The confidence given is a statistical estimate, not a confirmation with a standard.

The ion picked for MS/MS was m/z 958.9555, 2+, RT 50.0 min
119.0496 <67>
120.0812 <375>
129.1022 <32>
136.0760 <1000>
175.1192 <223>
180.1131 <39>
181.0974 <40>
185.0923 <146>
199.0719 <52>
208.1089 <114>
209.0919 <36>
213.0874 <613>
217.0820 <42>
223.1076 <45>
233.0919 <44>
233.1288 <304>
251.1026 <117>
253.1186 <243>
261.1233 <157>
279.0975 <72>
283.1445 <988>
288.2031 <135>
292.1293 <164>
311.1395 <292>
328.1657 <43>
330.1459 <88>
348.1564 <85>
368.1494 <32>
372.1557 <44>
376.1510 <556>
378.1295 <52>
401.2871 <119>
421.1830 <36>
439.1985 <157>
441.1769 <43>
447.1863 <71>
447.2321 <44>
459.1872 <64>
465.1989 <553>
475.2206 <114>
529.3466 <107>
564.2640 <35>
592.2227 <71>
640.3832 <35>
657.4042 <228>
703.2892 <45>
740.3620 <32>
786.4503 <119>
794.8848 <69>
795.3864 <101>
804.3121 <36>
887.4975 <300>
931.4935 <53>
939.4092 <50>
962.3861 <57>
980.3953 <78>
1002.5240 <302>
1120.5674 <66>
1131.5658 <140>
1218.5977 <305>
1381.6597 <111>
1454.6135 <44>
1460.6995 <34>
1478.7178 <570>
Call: FYQPYSEDTQ[+0.9840]QQIIR
Confidence: 98%
Also possible: none
Modifications: deamidation on Q10
Elemental formula: C86H125N21O29
Calculated mass: 1915.8952 Da
Precursor error: +0.6 ppm
Bonds covered: 13 of 14
Protein match: AP-3 complex subunit sigma-1 (AP3S1, Q92572)
Taxon: Homo sapiens
Observed mass: 1915.896 Da
Residues the ladder does not order: F1-Y2
Fragment ions: 120.0812: immonium F; 136.0760: immonium Y; 175.1192: y1; 199.0719: int. SE-H2O; 217.0820: int. SE; 223.1076: int. YS-CO; 233.0919: int. YS-H2O; 233.1288: int. PY-CO; 251.1026: int. YS; 261.1233: int. PY; 283.1445: a2; 288.2031: y2; 292.1293: int. YQ; 311.1395: b2; 330.1459: int. PYS-H2O; 348.1564: int. PYS; 401.2871: y3; 421.1830: b3-H2O; 439.1985: b3; 529.3466: y4; 592.2227: int. PYSED; 640.3832: y5-NH3; 657.4042: y5; 786.4503: y6; 794.8848: y13-H2O++; 795.3864: y13-H2O++ isotope; 887.4975: y7; 1002.5240: y8; 1131.5658: y9; 1218.5977: y10; 1381.6597: y11; 1460.6995: y12-H2O; 1478.7178: y12

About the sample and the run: The sample was prepared from Homo sapiens. The peptides result from digestion with trypsin. Fragmentation type: HCD.